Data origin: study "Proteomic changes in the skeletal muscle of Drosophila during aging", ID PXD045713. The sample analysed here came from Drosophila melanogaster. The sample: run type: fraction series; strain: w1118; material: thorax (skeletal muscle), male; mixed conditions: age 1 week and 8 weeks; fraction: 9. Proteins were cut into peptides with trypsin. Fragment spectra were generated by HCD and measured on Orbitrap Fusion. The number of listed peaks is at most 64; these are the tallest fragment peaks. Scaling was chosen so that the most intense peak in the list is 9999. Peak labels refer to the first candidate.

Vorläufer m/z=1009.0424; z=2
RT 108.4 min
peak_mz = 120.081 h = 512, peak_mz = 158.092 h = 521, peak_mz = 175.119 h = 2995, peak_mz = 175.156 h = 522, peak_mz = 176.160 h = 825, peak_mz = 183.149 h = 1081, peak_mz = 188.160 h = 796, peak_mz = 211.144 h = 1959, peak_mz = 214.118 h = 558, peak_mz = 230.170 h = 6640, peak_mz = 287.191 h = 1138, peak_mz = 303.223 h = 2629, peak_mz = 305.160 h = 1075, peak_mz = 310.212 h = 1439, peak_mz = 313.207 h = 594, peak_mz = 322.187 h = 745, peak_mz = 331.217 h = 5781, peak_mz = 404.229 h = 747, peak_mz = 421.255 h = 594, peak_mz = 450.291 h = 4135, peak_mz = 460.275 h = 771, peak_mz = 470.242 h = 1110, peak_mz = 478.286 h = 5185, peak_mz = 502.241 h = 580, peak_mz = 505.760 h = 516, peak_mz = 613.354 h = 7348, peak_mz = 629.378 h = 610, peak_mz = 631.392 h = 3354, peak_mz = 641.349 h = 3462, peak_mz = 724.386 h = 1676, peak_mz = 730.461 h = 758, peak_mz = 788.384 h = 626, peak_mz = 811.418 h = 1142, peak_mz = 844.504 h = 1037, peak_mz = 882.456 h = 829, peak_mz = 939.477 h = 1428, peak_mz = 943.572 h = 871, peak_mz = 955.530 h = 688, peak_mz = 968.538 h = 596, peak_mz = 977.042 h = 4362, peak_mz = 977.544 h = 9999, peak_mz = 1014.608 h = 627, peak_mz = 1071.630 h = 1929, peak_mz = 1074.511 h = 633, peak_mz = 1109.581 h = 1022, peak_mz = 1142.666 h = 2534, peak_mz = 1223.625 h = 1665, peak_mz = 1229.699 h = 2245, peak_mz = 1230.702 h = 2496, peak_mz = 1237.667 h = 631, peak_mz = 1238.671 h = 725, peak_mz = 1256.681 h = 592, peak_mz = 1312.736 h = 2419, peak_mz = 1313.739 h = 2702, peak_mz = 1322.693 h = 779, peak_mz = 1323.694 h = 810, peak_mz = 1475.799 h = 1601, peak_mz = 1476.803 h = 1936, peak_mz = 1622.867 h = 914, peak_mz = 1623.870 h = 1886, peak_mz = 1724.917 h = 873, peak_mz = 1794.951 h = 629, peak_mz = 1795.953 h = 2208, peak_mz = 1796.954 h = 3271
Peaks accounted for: 175.119 is y1 | 322.187 is y2 | 421.255 is y3 | 631.392 is y5 | 730.461 is y6 | 844.504 is y7 | 943.572 is y8 | 1014.608 is y9 | 1071.630 is y10 | 1142.666 is y11 | 1229.699 is y12 | 331.217 is b1 | 478.286 is b2 | 641.349 is b3 | 788.384 is b4 | 1074.511 is b8 | 158.092 is y1-17 | 305.160 is y2-17 | 404.229 is y3-17 | 1312.736 is y13-64 | 1475.799 is y14-64 | 1622.867 is y15-64 | 460.275 is b2-18 | 724.386 is b4-64 | 811.418 is b5-64 | 882.456 is b6-64 | 939.477 is b7-64 | 1109.581 is b9-64 | 1223.625 is b10-64 | 1322.693 is b11-64 | 303.223 is a1 | 450.291 is a2 | 613.354 is a3 | 977.042 is prec-64^2+ | 183.149 is int PI-28 | 211.144 is int PI | 214.118 is int VN | 310.212 is int VPI | 120.081 is immonium F | 230.170 is tag ion | 977.544 is prec-64^2+ isotope | 1230.702 is y12 isotope | 1313.739 is y13-64 isotope | 1323.694 is b11-64 isotope | 1476.803 is y14-64 isotope
Top hit: (tmt)-TFYM(ox)SAGAVNVPIVFR (prob. 0.99)
Elemental formula: C91[13C]4H146N21[15N]O24S | Precursor error: -0.2 ppm | Share of listed intensity explained: 84% | Source protein: Pyruvate dehydrogenase E1 component subunit beta, mitochondrial (Pdhb, Q7K5K3) | Residues the ladder does not order: P12-I13